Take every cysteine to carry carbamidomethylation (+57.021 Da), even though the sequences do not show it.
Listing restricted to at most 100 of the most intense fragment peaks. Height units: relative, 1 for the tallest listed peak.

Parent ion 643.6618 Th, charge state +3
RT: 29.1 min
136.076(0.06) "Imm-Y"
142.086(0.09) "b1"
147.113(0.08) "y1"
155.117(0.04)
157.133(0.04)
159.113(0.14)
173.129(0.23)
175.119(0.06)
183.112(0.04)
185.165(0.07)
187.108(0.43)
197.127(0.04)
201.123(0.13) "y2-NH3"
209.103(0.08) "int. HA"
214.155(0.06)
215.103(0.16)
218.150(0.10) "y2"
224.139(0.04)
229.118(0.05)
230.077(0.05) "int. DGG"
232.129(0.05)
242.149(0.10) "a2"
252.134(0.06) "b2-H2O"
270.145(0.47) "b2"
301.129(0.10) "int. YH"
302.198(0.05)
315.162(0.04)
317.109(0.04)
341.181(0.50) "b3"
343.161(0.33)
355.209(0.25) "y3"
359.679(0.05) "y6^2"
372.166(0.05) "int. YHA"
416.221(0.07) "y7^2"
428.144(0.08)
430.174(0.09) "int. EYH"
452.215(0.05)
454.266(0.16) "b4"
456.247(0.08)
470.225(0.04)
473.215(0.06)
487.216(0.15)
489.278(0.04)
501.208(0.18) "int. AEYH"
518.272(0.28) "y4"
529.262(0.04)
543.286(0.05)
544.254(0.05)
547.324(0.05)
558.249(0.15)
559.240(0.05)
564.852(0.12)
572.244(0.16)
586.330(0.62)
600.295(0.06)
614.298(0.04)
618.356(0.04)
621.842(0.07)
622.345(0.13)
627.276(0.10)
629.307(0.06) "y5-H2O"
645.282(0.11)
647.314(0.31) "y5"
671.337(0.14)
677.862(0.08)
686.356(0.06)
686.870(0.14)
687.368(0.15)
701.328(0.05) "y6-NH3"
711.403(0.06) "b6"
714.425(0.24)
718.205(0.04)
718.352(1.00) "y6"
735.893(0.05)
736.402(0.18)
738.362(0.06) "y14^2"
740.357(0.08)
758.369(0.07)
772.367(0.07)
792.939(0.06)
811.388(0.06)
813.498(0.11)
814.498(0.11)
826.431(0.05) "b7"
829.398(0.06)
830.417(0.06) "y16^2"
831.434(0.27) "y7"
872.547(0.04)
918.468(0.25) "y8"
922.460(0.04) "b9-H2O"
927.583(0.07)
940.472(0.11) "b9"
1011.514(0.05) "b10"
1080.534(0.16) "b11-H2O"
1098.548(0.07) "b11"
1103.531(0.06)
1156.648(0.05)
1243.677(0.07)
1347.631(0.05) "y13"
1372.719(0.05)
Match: [Formyl]-LQALKEDGGASLAEYHAK [90%]
Chemical formula: C84H133N23O29; Precursor mass error: -0.2 ppm; Intensity explained: 47%; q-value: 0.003; Protein: Apolipoprotein A-I (APOA1, A0A452S0P0); Location: 201-218; Precursor neutral mass: 1927.964 Da; Residues whose order the peaks leave open: none

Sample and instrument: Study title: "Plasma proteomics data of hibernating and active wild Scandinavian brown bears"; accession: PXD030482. organism=Ursus arctos arctos. Experimental condition: material: blood plasma (EDTA); extract: 50K MWCO filter permeate. Cleaved with trypsin. Instrument: Q Exactive HF (fragmentation by HCD).